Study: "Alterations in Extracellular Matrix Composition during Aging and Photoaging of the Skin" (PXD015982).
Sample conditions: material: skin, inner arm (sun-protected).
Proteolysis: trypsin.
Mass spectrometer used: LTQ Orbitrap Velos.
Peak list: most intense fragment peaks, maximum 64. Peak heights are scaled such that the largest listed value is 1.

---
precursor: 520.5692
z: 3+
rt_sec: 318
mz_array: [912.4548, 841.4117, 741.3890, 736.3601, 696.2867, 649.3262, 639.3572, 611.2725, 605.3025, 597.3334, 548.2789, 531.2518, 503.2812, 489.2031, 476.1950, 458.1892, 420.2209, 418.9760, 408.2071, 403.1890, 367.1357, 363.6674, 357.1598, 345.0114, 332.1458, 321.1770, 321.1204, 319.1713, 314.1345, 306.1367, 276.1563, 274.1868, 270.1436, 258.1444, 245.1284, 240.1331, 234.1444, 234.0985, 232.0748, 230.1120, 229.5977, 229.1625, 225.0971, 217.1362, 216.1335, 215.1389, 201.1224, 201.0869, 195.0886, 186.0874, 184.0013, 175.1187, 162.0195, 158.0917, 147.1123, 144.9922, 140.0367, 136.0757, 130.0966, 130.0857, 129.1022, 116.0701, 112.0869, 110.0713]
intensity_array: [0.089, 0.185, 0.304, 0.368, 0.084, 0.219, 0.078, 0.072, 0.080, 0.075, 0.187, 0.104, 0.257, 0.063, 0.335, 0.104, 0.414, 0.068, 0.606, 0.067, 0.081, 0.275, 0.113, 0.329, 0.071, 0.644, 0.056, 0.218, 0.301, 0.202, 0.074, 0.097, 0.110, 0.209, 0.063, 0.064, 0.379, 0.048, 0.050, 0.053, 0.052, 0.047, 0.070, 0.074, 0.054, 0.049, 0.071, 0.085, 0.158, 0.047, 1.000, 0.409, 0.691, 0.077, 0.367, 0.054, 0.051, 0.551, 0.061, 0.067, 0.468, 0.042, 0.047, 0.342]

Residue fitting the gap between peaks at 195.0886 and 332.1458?
Difference 137.0572, in line with histidine (H) (residue mass 137.0589).

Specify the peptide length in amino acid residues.
Residue count: 15.

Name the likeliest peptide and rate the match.
HGHSGYGQSTQTGSR - high, 99%

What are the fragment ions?
175.1187 [y1], 319.1713 [y3], 420.2209 [y4], 548.2789 [y5], 649.3262 [y6], 736.3601 [y7], 195.0886 [b2], 332.1458 [b3], 476.1950 [b5], 696.2867 [b7], 158.0917 [y1-NH3], 245.1284 [y2-NH3], 403.1890 [y4-NH3], 531.2518 [y5-NH3], 314.1345 [b3-H2O], 201.0869 [b4-H2O 2+], 458.1892 [b5-H2O], 229.5977 [b5-H2O 2+], 110.0713 [imm H], 112.0869 [imm R-NH3], 136.0757 [imm Y]

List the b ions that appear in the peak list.
b2, b3, b5 and b7.

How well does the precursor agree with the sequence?
The calculated value is m/z 520.5697, and the resulting error is -1.0 ppm.